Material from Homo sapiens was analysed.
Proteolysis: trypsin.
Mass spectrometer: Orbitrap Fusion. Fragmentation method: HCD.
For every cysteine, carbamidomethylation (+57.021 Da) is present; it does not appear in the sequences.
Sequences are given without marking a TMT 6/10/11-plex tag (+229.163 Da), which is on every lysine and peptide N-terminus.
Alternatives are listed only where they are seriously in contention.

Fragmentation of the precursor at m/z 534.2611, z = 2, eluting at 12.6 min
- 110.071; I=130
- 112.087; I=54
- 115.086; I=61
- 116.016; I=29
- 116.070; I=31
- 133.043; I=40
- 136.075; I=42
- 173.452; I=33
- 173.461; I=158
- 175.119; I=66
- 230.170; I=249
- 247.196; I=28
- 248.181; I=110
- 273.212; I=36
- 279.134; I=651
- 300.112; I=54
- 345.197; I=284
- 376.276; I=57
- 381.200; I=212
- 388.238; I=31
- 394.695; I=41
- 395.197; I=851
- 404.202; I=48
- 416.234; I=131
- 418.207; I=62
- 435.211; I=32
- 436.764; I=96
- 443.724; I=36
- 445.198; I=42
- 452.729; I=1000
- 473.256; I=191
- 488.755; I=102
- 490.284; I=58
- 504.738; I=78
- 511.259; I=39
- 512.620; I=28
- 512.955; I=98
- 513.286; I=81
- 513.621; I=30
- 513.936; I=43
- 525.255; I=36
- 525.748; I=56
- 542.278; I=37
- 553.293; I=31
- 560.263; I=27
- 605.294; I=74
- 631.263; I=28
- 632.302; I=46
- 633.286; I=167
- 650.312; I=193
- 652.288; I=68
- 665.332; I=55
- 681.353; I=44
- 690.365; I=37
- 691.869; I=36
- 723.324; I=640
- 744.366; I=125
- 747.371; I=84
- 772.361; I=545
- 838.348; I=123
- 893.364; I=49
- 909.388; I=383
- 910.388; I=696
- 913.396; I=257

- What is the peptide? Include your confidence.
  DAGCRPY [98%]

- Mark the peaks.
  y2 279.134, y5 652.288, y6 723.324, b1 345.197, b2 416.234, b3 473.256, b4 633.286, b5++ 395.197, b6++ 443.724, y3-NH3 418.207, b5-NH3 772.361, b6-NH3++ 435.211, a2 388.238, a4 605.294, prec-H2O++ 525.255, prec-NH3++ 525.748, AGCR internal 445.198, immonium R-NH3 112.087, immonium C(cam) 133.043, immonium Y 136.075, tag ion 230.170

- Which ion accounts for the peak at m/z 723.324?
  The peak at m/z 723.324 is assigned to y6, which represents the last 6 residues (AGCRPY), charge 1+.